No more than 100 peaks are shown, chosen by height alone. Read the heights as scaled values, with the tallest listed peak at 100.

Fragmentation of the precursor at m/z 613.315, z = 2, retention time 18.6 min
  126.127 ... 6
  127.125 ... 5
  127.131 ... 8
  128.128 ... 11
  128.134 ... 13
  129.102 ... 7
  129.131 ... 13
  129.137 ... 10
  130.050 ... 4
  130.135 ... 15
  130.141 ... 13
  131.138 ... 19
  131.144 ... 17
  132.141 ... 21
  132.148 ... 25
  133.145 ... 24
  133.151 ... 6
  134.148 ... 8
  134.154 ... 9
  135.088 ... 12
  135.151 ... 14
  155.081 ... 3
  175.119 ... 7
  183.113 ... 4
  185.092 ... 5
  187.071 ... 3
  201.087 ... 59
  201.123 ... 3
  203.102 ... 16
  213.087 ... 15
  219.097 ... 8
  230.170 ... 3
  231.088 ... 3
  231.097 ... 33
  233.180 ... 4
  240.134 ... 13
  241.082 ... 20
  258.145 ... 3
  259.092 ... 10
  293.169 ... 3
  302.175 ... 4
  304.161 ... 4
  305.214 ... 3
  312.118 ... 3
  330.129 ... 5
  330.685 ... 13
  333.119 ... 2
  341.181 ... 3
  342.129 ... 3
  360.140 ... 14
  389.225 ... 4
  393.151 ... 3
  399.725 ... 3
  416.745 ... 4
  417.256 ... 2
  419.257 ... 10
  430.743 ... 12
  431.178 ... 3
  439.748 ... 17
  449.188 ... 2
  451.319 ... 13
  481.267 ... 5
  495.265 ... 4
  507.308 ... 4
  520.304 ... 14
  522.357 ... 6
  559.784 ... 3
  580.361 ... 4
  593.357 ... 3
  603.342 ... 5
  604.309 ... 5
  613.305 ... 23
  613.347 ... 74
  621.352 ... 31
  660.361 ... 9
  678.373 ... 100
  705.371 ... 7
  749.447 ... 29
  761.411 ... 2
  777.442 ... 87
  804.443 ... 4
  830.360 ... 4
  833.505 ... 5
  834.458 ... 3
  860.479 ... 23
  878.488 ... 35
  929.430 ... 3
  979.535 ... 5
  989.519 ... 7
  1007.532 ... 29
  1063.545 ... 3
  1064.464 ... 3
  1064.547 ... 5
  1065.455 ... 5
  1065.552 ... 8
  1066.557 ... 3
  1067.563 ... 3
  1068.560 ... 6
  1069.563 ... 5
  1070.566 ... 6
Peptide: (+304.21)-NTTGVTEEA
How sure: 0.99
Share of listed intensity explained: 72%
Bond coverage: 7 of 8
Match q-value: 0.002
Neutral mass: 1224.615 Da
Peptide ends: one end was not made by the enzyme
Annotation: 126.127 is reporter ion | 127.125 is reporter ion | 127.131 is reporter ion | 128.128 is reporter ion | 128.134 is reporter ion | 129.131 is reporter ion | 129.137 is reporter ion | 130.135 is reporter ion | 130.141 is reporter ion | 131.138 is reporter ion | 131.144 is reporter ion | 132.141 is reporter ion | 132.148 is reporter ion | 133.145 is reporter ion | 133.151 is reporter ion | 134.148 is reporter ion | 134.154 is reporter ion | 135.151 is reporter ion | 183.113 is int(VT-H2O) | 185.092 is int(TT-H2O) | 201.087 is y2-H2O | 201.123 is int(VT) | 203.102 is int(TT) | 213.087 is int(TE-H2O) | 219.097 is y2 | 231.097 is int(TE) | 240.134 is int(TGV-H2O) | 241.082 is int(EE-H2O) | 258.145 is int(TGV) | 259.092 is int(EE) | 305.214 is tag ion | 330.129 is y3-H2O | 342.129 is int(TEE-H2O) | 360.140 is int(TEE) | 419.257 is b1 | 431.178 is y4-H2O | 449.188 is y4 | 520.304 is b2 | 593.357 is a3 | 603.342 is b3-H2O | 604.309 is prec-H2O++ | 621.352 is b3 | 660.361 is b4-H2O | 678.373 is b4 | 749.447 is a5 | 777.442 is b5 | 860.479 is b6-H2O | 878.488 is b6 | 979.535 is a7 | 989.519 is b7-H2O | 1007.532 is b7

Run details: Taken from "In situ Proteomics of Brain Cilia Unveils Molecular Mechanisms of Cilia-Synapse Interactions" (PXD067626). The sample derives from Mus musculus. Sample conditions: extract: streptavidin-enriched biotinylated proteins; fraction: fraction 1. Digested with trypsin. The method of fragmentation was HCD.